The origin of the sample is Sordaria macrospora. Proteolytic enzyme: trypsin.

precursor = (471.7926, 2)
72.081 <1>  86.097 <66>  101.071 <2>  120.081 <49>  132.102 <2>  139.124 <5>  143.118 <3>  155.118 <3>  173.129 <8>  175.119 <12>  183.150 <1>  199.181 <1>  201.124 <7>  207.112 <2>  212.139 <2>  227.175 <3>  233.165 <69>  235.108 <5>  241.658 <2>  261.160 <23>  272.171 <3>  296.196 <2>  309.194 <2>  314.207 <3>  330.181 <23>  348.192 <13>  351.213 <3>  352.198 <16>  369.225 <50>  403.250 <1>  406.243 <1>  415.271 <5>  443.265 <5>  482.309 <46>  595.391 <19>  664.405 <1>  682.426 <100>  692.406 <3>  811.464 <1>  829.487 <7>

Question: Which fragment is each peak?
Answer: 682.426 y_6 | 233.165 a_2 | 86.097 immonium L/I | 369.225 y_3 | 120.081 immonium F | 482.309 y_4 | 261.160 b_2 | 330.181 b_3-H2O | 595.391 y_5 | 352.198 y_3-NH3 | 348.192 b_3 | 175.119 y_1 | 173.129 int(SI-CO) | 829.487 y_7 | 201.124 int(SI) | 443.265 b_4-H2O | 235.108 int(FS) | 351.213 y_3-H2O | 314.207 int(SIL) | 272.171 y_2 | 227.175 int(IL) | 296.196 int(SIL-H2O) | 241.658 y_4^2 | 207.112 int(FS-CO) | 199.181 int(IL-CO) | 406.243 y_7-H2O^2

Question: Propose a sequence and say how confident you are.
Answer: LFSILPPR
ID confidence: secure

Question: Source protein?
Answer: IVY1 protein (SMACR_05470, A0A8S8ZIE2), residues 353 to 360.

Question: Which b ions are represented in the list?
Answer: b2 and b3.

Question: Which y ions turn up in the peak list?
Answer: y1, y2, y3, y4, y5, y6 and y7.

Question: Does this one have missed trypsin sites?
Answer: No missed cleavages.